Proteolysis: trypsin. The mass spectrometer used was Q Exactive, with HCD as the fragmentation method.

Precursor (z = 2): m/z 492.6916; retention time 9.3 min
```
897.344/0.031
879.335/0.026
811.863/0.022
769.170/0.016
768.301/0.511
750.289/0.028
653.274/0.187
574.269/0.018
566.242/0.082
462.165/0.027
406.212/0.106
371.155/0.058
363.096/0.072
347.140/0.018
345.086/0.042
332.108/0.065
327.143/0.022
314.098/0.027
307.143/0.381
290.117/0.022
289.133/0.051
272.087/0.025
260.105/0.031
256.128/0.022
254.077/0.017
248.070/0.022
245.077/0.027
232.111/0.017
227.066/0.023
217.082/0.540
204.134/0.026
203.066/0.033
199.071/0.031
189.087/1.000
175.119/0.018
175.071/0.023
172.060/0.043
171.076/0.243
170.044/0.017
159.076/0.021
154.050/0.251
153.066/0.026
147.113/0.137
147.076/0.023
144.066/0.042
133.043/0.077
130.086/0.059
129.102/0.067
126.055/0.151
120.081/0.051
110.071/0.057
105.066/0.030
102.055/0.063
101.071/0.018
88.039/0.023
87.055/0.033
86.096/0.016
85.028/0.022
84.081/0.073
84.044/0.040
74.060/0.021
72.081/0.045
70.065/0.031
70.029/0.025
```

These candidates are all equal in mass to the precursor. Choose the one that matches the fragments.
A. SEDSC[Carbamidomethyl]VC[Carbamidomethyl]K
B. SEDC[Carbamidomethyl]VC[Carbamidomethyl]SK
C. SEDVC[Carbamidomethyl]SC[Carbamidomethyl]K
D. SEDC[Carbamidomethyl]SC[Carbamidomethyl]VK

Answer: A
Ion matches (b and y): 10 for A, 7 for B, 8 for C and 8 for D.

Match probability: 99%
Fragment annotation:
* 147.113 = y1 +K
* 307.143 = y2 +C[Carbamidomethyl]
* 406.212 = y3 +V
* 566.242 = y4 +C[Carbamidomethyl]
* 653.274 = y5 +S
* 327.143 = y5(2+)
* 768.301 = y6 +D
* 897.344 = y7 +E
* 217.082 = b2 +SE
* 332.108 = b3 +D
* 129.102 = y1-18
* 130.086 = y1-17
* 289.133 = y2-18
* 290.117 = y2-17
* 750.289 = y6-18
* 879.335 = y7-18
* 199.071 = b2-18
* 314.098 = b3-18
* 189.087 = a2
* 175.071 = int DS-28
* 203.066 = int DS
* 227.066 = int ED-18
* 232.111 = int C[Carbamidomethyl]V-28
* 245.077 = int ED
* 248.070 = int SC[Carbamidomethyl]
* 260.105 = int C[Carbamidomethyl]V
* 345.086 = int DSC[Carbamidomethyl]-18
* 347.140 = int SC[Carbamidomethyl]V
* 363.096 = int DSC[Carbamidomethyl]
* 462.165 = int DSC[Carbamidomethyl]V
* 72.081 = Imm-V
* 84.044 = Imm-E-18
* 84.081 = Imm-K-17
* 88.039 = Imm-D
* 102.055 = Imm-E
* 133.043 = Imm-C(cam)